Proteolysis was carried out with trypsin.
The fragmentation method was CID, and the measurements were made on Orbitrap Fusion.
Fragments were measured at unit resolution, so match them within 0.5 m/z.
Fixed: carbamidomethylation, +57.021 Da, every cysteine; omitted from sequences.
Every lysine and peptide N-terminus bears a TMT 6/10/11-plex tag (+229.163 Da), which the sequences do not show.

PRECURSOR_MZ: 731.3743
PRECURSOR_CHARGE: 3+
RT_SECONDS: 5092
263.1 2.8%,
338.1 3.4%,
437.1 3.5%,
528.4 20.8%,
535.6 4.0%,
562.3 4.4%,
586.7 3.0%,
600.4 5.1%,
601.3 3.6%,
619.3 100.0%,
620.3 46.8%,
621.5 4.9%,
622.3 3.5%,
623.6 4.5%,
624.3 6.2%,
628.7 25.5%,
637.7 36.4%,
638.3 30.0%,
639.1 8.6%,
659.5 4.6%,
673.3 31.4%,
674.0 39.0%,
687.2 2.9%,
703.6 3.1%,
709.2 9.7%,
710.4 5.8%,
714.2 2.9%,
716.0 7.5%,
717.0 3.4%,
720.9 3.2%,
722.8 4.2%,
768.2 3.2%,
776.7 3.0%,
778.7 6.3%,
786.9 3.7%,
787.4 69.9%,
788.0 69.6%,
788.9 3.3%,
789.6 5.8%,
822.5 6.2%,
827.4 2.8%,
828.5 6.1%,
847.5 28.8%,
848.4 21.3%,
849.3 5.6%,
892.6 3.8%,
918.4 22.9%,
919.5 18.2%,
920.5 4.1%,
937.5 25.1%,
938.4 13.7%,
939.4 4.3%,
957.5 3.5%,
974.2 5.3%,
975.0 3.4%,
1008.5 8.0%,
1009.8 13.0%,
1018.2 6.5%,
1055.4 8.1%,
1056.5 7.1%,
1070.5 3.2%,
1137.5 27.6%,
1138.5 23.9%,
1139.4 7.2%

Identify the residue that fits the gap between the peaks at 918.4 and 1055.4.
The interval measures 137.0 and matches histidine (H), residue mass 137.1.

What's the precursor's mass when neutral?
2191.101 Da [(m/z − 1.00728) × 3].

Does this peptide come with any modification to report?
The answer is no.

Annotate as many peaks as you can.
619.3 = y5, 847.5 = y7, 918.4 = y8, 1055.4 = y9, 528.4 = y9++, 562.3 = b3, 709.2 = b4, 822.5 = b5, 937.5 = b6, 1008.5 = b7, 1137.5 = b8, 637.7 = b9++, 673.3 = b10++, 787.4 = b12++, 892.6 = b14++, 1009.8 = b16++, 628.7 = y11++ or b9-H2O++, 620.3 = y5 13C, 710.4 = b4 13C, 938.4 = b6 13C, 1138.5 = b8 13C

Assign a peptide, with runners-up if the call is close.
1. TCAFIDAEHALDPIYAR | confident

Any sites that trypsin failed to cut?
No missed cleavages.

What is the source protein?
Protein RecA (recA, P0A7G8), residues 90 to 106.